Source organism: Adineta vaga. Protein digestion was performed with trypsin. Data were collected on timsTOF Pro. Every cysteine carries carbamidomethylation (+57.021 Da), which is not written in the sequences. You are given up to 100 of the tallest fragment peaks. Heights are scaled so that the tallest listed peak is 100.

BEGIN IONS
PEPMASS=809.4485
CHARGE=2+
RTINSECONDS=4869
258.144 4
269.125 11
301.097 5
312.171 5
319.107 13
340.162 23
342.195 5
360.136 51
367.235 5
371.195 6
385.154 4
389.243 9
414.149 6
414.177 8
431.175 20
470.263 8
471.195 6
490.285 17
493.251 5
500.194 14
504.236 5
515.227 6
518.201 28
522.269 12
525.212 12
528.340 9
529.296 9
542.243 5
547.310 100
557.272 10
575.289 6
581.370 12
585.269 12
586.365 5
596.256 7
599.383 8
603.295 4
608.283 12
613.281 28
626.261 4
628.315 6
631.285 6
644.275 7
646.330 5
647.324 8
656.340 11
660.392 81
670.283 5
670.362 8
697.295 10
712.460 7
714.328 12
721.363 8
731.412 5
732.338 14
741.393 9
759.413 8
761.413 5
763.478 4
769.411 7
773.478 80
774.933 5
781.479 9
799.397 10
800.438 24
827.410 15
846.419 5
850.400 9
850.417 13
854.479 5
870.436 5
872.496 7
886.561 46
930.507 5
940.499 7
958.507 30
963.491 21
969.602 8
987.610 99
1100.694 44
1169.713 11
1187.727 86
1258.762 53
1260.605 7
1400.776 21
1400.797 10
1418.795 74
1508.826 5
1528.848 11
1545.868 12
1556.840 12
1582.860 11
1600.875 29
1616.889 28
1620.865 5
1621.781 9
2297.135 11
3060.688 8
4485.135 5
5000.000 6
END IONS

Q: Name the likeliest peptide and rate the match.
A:
1. AQCASLTLLIGTLEK - 99%

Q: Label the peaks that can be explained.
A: y2-H2O 258.144 | int(CAS-H2O) 301.097 | int(CAS) 319.107 | b3 360.136 | y3 389.243 | b4-NH3 414.149 | b4 431.175 | y4 490.285 | b5-H2O 500.194 | b5 518.201 | y5-H2O 529.296 | y5 547.310 | a6 603.295 | b6-H2O 613.281 | b6 631.285 | y6 660.392 | b7-H2O 714.328 | b7 732.338 | y7 773.478 | precursor-H2O++ 800.438 | b8-H2O 827.410 | y8 886.561 | a9 930.507 | b9-H2O 940.499 | b9 958.507 | y9-H2O 969.602 | y9 987.610 | y10 1100.694 | y11-H2O 1169.713 | y11 1187.727 | y12 1258.762 | y13-H2O 1400.776 | y13 1418.795 | y14-H2O 1528.848

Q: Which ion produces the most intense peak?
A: m/z 547.310 is labelled y5, which refers to the last 5 residues (GTLEK), charge 1+.

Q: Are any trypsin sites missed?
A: It has none.